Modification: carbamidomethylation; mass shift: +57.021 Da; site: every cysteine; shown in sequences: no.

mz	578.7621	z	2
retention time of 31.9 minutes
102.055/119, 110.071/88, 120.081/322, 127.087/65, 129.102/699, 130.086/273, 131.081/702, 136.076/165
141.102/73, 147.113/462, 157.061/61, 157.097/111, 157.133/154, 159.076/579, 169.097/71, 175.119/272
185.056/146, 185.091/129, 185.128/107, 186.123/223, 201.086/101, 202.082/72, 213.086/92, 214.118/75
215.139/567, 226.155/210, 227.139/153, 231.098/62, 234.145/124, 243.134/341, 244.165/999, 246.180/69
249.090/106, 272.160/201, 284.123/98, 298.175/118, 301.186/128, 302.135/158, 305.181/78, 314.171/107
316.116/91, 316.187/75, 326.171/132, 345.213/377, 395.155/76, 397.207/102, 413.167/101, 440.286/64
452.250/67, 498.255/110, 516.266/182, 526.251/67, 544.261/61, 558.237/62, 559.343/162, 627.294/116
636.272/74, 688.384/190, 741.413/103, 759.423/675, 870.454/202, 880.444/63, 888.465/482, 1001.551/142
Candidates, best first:
* M[Oxidation]ELDEAFASK (fairly confident, 90%)
Intensity explained: 20%
Matched peaks:
| m/z | ion |
|---|---|
| 129.10 | y1-H2O |
| 147.11 | y1 |
| 120.08 | imm(F) |
| 130.09 | y1-NH3 |
| 326.17 | b3-CH4SO |
| 234.15 | y2 |
| 102.06 | imm(E) |
| 249.09 | a2 |
| 213.09 | b2-CH4SO |
| 305.18 | y3 |
| 452.25 | y4 |
| 880.44 | y8 |

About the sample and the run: Material from Phaeodactylum tricornutum was analysed. The protease here was trypsin. MS/MS on Q Exactive HF, fragmentation by HCD.